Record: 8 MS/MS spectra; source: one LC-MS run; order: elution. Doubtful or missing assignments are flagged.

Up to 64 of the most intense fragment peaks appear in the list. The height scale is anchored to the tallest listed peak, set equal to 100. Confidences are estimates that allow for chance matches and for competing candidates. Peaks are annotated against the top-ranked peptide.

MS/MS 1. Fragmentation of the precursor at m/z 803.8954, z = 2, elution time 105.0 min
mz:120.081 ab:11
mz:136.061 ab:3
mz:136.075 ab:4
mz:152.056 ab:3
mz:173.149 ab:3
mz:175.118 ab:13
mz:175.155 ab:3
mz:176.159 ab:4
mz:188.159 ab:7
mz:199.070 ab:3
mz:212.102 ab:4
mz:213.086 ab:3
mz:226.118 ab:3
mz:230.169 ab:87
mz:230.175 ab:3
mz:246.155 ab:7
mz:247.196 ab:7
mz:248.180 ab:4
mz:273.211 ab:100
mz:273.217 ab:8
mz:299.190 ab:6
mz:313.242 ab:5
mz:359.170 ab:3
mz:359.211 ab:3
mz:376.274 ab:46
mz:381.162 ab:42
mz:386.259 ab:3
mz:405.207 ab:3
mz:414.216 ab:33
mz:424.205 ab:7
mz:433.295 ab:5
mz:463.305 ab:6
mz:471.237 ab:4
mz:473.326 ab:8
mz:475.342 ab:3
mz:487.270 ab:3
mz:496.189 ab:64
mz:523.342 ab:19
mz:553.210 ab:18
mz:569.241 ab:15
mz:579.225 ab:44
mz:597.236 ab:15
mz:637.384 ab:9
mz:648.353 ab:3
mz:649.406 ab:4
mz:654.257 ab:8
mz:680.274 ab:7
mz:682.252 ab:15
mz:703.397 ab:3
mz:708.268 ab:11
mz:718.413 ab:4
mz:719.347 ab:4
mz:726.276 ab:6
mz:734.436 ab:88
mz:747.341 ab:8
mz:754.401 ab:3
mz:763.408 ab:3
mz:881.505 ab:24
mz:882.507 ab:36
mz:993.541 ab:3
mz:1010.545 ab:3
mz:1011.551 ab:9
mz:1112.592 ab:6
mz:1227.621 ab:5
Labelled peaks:
imm(F) 120.081
internal PN 212.102
tag ion 230.169
internal FPN 359.170
y4-NH3++ 359.211
y1+ 376.274
b1+ 381.162
b2+ 496.189
y2+ 523.342
a3+ 569.241
b3-H2O+ 579.225
b3+ 597.236
y3+ 637.384
b4-H2O+ 708.268
b4+ 726.276
y4+ 734.436
y5+ 881.505
y6+ 1010.545
Peptide: (+229.16)-C(+47.98)DTEFPNFK(+229.16)
Confidence: 0.90
Mass error: +0.7 ppm; Neutral mass: 1605.776 Da

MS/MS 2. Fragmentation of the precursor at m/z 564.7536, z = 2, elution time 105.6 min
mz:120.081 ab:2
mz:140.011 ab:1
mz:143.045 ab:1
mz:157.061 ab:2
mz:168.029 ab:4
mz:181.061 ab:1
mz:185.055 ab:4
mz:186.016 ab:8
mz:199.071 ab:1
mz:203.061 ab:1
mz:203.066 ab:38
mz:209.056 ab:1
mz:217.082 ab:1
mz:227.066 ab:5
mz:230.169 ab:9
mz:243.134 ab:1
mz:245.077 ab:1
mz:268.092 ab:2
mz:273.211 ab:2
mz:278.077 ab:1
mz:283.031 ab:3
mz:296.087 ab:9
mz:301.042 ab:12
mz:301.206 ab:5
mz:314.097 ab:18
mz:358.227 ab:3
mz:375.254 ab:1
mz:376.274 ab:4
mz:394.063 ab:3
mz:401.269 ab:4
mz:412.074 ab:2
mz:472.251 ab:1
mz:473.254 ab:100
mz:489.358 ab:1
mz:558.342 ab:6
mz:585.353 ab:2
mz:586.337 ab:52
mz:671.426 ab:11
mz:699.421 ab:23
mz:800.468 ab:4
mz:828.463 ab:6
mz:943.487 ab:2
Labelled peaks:
y1+ 186.016
y2-H3PO4+ 203.066
internal ED-CO 217.082
internal ED-H2O 227.066
tag ion 230.169
internal LE 243.134
internal ED 245.077
a1+ 273.211
y2-H2O+ 283.031
y2+ 301.042
b1+ 301.206
b2+ 358.227
y3-H2O+ 412.074
b3+ 473.254
a4+ 558.342
b4+ 586.337
a5+ 671.426
b5+ 699.421
a6+ 800.468
b6+ 828.463
b7+ 943.487
Peptide: (+229.16)-AGDLLEDS(+79.97)
Confidence: 0.99
Mass error: -2.1 ppm; Neutral mass: 1127.493 Da

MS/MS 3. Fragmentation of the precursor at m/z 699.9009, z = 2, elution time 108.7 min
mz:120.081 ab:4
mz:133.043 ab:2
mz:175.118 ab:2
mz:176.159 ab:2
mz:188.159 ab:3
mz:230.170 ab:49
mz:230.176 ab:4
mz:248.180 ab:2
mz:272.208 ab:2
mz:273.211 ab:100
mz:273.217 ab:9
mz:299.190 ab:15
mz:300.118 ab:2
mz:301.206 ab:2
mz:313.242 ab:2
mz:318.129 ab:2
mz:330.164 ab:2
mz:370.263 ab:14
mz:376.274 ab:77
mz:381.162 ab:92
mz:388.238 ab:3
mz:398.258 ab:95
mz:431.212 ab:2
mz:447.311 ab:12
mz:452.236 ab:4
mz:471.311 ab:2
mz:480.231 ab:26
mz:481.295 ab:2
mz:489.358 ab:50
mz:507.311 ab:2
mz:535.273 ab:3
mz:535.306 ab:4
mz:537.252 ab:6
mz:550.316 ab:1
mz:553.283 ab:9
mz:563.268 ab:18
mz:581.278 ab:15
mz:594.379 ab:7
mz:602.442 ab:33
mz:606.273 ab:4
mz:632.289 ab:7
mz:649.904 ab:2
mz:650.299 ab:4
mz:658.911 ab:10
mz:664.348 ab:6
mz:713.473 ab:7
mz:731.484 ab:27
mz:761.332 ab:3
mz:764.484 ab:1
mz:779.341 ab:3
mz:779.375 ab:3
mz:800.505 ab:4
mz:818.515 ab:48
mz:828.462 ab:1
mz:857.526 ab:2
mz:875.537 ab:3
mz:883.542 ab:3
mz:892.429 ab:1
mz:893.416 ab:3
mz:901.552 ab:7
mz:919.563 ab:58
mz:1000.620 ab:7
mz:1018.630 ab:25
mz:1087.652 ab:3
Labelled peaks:
tag ion 230.170
internal TSE-H2O 300.118
internal TSE 318.129
internal SEL 330.164
y1+ 376.274
b1+ 381.162
internal TSEL 431.212
a2+ 452.236
b2+ 480.231
y2+ 489.358
a3+ 553.283
b3-H2O+ 563.268
b3+ 581.278
y3+ 602.442
b4-H2O+ 650.299
y4-H2O+ 713.473
y4+ 731.484
b5-H2O+ 779.341
y5-H2O+ 800.505
y5+ 818.515
b6-H2O+ 892.429
y6-H2O+ 901.552
y6+ 919.563
y7-H2O+ 1000.620
y7+ 1018.630
Peptide: (+229.16)-C(+47.98)VTSELLK(+229.16)
Confidence: 0.90
Mass error: +2.2 ppm; Neutral mass: 1397.787 Da

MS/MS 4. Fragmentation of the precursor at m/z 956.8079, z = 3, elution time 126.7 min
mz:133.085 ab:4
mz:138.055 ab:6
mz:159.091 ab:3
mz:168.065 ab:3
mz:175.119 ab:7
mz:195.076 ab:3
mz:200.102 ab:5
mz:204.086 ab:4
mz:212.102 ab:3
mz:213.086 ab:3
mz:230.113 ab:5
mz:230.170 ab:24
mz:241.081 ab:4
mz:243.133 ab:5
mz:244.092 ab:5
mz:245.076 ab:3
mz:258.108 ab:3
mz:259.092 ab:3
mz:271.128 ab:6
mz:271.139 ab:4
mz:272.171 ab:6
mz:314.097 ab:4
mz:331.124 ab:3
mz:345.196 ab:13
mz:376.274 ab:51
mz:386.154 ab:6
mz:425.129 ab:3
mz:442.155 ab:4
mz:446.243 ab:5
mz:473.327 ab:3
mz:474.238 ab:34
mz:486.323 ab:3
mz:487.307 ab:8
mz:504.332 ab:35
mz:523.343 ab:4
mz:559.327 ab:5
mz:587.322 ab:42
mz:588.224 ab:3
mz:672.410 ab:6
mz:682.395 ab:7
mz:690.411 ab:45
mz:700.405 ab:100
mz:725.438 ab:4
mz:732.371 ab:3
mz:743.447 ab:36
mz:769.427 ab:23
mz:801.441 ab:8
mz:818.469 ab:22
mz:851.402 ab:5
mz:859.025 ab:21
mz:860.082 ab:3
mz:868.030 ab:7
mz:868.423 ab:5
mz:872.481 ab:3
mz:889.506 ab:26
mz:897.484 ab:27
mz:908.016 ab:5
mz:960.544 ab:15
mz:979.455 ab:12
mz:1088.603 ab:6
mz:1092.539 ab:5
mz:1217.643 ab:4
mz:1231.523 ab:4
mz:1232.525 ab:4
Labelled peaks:
imm(W) 159.091
internal QA 200.102
internal TQ-H2O 212.102
internal TQ 230.113
tag ion 230.170
internal EE-H2O 241.081
internal EL 243.133
internal NE 244.092
internal EQ 258.108
internal EE 259.092
internal QAA 271.139
internal SNE 331.124
b1+ 345.196
y1+ 376.274
a2+ 446.243
b2+ 474.238
y2-H2O+ 486.323
y2-NH3+ 487.307
y2+ 504.332
a3+ 559.327
b3+ 587.322
a4+ 672.410
b4-H2O+ 682.395
y3+ 690.411
b4+ 700.405
y4-NH3+ 801.441
y4+ 818.469
b5+ 851.402
y5-NH3+ 872.481
y5+ 889.506
y6+ 960.544
b6+ 979.455
y7+ 1088.603
b7+ 1092.539
y8+ 1217.643
Peptide: (+229.16)-DELLC(+47.98)QLTQSNEEQAAQWQK(+229.16)
Confidence: 0.90
Mass error: +0.2 ppm; Neutral mass: 2867.402 Da

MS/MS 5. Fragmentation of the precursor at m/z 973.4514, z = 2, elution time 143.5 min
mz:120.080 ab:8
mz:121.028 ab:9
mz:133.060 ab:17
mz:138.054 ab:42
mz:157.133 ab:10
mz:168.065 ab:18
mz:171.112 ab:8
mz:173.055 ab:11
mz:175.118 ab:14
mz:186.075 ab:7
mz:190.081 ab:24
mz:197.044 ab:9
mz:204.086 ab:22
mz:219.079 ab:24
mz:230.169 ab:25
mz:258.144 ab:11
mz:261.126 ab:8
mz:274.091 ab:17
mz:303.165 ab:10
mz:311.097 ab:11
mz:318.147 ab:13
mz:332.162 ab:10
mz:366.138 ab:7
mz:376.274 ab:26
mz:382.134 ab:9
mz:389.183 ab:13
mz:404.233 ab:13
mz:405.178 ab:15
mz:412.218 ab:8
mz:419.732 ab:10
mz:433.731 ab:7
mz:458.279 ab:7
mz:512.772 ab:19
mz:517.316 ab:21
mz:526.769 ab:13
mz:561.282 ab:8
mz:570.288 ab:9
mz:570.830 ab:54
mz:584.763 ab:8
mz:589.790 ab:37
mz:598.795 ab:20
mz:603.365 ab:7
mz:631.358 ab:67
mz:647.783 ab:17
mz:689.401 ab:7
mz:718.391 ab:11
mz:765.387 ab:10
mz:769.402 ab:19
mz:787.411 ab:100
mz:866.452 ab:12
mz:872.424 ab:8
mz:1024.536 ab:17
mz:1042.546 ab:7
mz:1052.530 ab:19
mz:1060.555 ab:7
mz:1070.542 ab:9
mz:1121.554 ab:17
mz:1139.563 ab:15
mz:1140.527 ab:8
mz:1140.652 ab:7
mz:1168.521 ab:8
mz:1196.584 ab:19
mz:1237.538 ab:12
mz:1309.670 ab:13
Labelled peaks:
y1+ 133.060
y2-NH3+ 173.055
y2+ 190.081
tag ion 230.169
internal SGL 258.144
y3+ 303.165
internal GLM(+15.99) 318.147
internal LM(+15.99)A 332.162
internal GLM(+15.99)A 389.183
b2+ 404.233
internal SGLM(+15.99) 405.178
b3+ 517.316
a4+ 603.365
b4+ 631.358
b5+ 718.391
b6-H3PO4+ 787.411
b8-H3PO4+ 1070.542
a8+ 1140.527
b8+ 1168.521
b9-H2O+ 1237.538
Peptide: (+229.16)-SSLNSS(+79.97)PWSGLM(+15.99)ALGN
Confidence: 0.99
Mass error: +1.4 ppm; Neutral mass: 1944.888 Da

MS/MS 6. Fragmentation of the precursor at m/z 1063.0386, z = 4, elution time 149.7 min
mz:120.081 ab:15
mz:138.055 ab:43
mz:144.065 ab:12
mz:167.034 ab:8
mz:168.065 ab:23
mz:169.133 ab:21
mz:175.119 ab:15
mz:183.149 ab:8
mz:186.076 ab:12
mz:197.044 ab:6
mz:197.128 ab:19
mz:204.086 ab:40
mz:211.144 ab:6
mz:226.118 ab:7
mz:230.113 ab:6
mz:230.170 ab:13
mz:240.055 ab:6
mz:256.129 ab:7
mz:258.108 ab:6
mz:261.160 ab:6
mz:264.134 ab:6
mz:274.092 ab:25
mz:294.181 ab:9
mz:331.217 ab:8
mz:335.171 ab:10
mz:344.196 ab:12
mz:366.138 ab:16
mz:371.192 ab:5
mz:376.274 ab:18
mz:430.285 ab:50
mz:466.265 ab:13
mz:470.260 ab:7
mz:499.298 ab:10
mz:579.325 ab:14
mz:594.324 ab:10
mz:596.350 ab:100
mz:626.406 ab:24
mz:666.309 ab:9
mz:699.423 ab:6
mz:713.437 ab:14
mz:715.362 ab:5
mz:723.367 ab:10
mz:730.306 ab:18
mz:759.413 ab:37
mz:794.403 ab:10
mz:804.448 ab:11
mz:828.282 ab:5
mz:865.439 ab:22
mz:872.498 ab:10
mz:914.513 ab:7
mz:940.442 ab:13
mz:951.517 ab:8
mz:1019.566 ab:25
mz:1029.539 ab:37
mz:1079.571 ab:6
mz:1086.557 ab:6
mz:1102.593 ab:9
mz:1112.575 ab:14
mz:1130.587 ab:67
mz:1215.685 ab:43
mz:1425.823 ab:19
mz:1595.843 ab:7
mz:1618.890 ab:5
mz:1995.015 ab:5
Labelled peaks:
imm(F) 120.081
internal VP-CO 169.133
y1+ 175.119
internal PL-CO 183.149
internal VP 197.128
internal PL 211.144
internal QE-CO 230.113
tag ion 230.170
internal PSA 256.129
internal QE 258.108
internal FL 261.160
internal PPV 294.181
b1+ 331.217
internal PVF 344.196
internal LQE 371.192
b2+ 430.285
internal PPSAL 466.265
y4+ 499.298
y5-NH3+ 579.325
internal PPSALQ 594.324
y5+ 596.350
b4+ 626.406
b5+ 713.437
y6+ 759.413
y7+ 872.498
b7+ 914.513
y8+ 1019.566
b8+ 1029.539
a9+ 1102.593
b9-H2O+ 1112.575
b9+ 1130.587
y10+ 1215.685
y12+ 1425.823
b14+ 1595.843
b18+ 1995.015
Peptide: (+229.16)-TVPVSSNDTPPSALQEAAPLTS(+79.97)SM(+15.99)DPLPVFLYPPVQR with an M+2 precursor
Confidence: 0.35
Other candidates: (+229.16)-TVPVSSNDTPPSALQEAAPLTSS(+79.97)M(+15.99)DPLPVFLYPPVQR with an M+2 precursor (confidence 0.35); (+229.16)-TVPVSSNDTPPSALQEAAPLT(+79.97)SSM(+15.99)DPLPVFLYPPVQR with an M+2 precursor (confidence 0.20)
The peaks do not settle the modification site.
Neutral mass: 4248.125 Da (M+2 peak)

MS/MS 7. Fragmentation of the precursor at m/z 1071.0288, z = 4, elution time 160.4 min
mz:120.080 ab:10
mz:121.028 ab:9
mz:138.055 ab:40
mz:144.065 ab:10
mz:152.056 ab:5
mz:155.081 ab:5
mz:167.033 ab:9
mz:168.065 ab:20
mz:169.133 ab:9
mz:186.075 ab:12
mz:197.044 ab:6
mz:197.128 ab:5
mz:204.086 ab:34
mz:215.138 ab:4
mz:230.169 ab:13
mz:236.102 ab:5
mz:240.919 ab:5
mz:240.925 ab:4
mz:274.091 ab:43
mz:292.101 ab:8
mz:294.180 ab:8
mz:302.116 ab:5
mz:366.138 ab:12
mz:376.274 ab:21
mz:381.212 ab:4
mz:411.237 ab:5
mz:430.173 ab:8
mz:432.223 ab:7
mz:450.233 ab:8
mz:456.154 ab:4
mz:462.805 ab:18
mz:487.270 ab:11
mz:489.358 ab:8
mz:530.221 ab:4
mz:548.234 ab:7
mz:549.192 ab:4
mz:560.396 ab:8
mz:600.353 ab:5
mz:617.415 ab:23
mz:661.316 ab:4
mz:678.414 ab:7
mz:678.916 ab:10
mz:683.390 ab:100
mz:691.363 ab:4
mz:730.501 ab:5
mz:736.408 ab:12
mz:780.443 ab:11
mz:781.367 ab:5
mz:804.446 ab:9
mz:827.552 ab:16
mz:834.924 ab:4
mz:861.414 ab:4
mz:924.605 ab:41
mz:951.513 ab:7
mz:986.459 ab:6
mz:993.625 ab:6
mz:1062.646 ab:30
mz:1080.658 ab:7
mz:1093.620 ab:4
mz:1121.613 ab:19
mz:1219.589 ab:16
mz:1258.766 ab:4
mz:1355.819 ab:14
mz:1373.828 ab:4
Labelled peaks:
imm(F) 120.080
internal GP 155.081
internal PV-CO 169.133
internal PV 197.128
tag ion 230.169
internal PPV 294.180
internal PGM(+15.99) 302.116
internal ALT(+79.97) 366.138
y1+ 376.274
internal PPVS 381.212
internal PGM(+15.99)Q 430.173
y7++ 462.805
b3+ 487.270
y2+ 489.358
internal PSSFE 548.234
y3+ 560.396
b4+ 600.353
y4+ 617.415
internal PSSFEL 661.316
b5-H3PO4+ 683.390
y5+ 730.501
y12++ 736.408
b6-H3PO4+ 780.443
b5+ 781.367
y6+ 827.552
y7+ 924.605
y8-H3PO4+ 993.625
y9-H3PO4+ 1080.658
b9-H3PO4+ 1121.613
b9+ 1219.589
y12-H3PO4+ 1373.828
Peptide: (+229.16)-EGALT(+79.97)PPPFPSSFELAQENGPGM(+15.99)QPPVSS(+79.97)PPLGALK(+229.16) with an M+2 precursor
Confidence: 0.85
Other candidates: (+229.16)-EGALT(+79.97)PPPFPSSFELAQENGPGM(+15.99)QPPVS(+79.97)SPPLGALK(+229.16) with an M+2 precursor (confidence 0.05)
The peaks do not settle the modification site.
Neutral mass: 4280.086 Da (M+2 peak)

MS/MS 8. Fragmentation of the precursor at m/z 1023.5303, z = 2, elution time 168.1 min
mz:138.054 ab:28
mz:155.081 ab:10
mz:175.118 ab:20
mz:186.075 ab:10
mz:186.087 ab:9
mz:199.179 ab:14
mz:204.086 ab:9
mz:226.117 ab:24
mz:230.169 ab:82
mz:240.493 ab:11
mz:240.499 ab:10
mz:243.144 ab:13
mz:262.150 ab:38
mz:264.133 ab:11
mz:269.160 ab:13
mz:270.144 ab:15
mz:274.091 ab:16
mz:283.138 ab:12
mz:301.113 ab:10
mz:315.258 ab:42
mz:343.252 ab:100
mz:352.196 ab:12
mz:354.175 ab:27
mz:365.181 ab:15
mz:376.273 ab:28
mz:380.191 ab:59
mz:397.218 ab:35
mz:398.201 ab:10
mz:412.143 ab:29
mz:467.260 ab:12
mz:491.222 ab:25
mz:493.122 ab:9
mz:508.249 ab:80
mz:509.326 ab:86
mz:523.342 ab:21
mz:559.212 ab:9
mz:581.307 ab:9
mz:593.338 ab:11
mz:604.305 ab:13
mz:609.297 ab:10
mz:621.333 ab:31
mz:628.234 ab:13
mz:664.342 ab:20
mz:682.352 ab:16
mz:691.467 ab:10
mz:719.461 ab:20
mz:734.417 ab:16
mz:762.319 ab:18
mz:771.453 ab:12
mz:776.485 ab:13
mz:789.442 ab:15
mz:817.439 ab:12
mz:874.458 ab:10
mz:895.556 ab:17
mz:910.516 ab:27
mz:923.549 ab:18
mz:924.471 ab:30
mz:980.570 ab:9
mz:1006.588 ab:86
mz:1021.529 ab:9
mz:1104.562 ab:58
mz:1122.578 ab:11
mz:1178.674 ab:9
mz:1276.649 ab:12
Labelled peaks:
tag ion 230.169
internal GPQ 283.138
a1+ 315.258
b1+ 343.252
internal PQQ 354.175
internal PGPQ 380.191
internal PQQL 467.260
internal PGPQQ 508.249
b3-H3PO4+ 509.326
internal PGPQQL 621.333
b5-H3PO4+ 719.461
b6-H3PO4+ 776.485
a5+ 789.442
b5+ 817.439
b6+ 874.458
b7-H3PO4+ 923.549
y9+ 924.471
b7+ 1021.529
b8-H2O+ 1104.562
b8+ 1122.578
b10-H3PO4+ 1178.674
b10+ 1276.649
Peptide: (+229.16)-IPS(+79.97)PIGFTPGPQQLLGD
Confidence: 0.90
Mass error: +1.1 ppm; Neutral mass: 2045.046 Da

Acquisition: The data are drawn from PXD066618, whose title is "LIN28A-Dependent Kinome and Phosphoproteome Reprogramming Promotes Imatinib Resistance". Derived from Homo sapiens. The proteins were cleaved with trypsin. The instrument in this experiment was Q Exactive Plus; ions were fragmented by HCD.